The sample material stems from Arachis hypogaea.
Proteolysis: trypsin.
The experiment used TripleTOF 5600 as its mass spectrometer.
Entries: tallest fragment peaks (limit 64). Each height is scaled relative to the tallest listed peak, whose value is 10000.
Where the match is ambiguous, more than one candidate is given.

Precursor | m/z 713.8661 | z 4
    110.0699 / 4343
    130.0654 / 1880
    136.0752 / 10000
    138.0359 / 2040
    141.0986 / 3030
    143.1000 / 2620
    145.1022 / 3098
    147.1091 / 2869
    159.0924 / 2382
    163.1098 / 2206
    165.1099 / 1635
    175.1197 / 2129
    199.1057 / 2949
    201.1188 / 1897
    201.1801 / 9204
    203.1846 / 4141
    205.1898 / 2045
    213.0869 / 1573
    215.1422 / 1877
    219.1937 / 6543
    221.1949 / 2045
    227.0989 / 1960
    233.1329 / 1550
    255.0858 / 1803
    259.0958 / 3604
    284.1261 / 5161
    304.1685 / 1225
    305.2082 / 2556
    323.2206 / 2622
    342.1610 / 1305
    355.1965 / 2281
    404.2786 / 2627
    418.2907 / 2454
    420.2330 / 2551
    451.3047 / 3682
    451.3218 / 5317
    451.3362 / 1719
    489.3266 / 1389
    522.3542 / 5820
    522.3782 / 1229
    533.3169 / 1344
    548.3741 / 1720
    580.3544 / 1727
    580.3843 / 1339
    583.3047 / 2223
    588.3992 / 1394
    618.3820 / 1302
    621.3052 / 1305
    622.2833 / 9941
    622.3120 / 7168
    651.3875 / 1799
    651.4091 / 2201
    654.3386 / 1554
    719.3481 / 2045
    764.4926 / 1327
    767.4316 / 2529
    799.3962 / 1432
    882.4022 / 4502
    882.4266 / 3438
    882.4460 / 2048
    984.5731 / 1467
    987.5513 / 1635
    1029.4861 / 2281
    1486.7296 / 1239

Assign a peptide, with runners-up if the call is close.
[iTRAQ8plex]-DSDPYFQTLDPEGVGYLEAK[iTRAQ8plex] (confident)

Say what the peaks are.
- 451.3218: y1
- 522.3542: y2
- 651.3875: y3
- 764.4926: y4
- 984.5731: y6
- 420.2330: b1
- 719.3481: b4
- 882.4266: b5
- 1029.4861: b6
- 1486.7296: b10
- 533.3169: y7-H2O^2+
- 284.1261: internal-PEG
- 136.0752: imm. Y

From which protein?
CDK5RAP3-like protein (Ahy_B02g060441, A0A445AIK6), residues 54 to 73.

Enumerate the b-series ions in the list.
b1, b4, b5, b6 and b10.

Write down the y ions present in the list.
y1, y2, y3, y4 and y6.

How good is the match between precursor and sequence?
Error -0.9 ppm vs. calculated m/z 713.8667.